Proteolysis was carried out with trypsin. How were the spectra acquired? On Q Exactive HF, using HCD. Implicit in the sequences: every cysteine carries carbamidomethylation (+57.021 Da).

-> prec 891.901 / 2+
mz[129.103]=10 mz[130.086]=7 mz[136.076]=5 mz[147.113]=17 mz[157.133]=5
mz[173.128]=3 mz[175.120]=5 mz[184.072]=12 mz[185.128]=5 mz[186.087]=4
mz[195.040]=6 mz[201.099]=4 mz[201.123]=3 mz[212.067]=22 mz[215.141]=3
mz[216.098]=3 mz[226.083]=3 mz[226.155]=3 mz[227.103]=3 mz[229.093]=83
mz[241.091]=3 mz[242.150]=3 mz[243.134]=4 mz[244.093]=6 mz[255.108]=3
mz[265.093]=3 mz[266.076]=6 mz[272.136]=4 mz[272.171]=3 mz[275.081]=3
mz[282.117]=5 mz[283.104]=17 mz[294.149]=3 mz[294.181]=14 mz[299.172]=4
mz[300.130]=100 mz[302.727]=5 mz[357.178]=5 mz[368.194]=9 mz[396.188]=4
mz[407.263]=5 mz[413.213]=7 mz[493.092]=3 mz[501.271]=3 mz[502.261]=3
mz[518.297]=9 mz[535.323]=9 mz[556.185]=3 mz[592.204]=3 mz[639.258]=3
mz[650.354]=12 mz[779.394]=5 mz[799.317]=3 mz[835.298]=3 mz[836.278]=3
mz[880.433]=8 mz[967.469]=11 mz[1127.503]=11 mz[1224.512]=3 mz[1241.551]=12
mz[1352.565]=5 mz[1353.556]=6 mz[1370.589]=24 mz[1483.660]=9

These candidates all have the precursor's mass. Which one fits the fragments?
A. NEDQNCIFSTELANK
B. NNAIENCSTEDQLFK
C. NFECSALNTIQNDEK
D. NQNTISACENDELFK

B. The b and y ions that match come to 2 for A, 15 for B, 1 for C and 3 for D.

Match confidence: 99%
Peak identities: y1 at 147.113, y2 at 294.181, y3 at 407.263, y4 at 535.323, y5 at 650.354, y6 at 779.394, y7 at 880.433, y8 at 967.469, y9 at 1127.503, y10 at 1241.551, y11 at 1370.589, y12 at 1483.660, b2 at 229.093, b3 at 300.130, b4 at 413.213, y1-H2O at 129.103, y1-NH3 at 130.086, y4-NH3 at 518.297, y10-NH3 at 1224.512, y11-H2O at 1352.565, y11-NH3 at 1353.556, b2-NH3 at 212.067, b3-H2O at 282.117, b3-NH3 at 283.104, b4-NH3 at 396.188, a2 at 201.099, a3 at 272.136, internal AI-CO at 157.133, internal AI at 185.128, internal NA at 186.087, internal IE-CO at 215.141, internal EN-CO at 216.098, internal EN-H2O at 226.083, internal QL at 242.150, internal IE at 243.134, internal EN at 244.093, internal NC at 275.081, internal NAI at 299.172, internal IEN at 357.178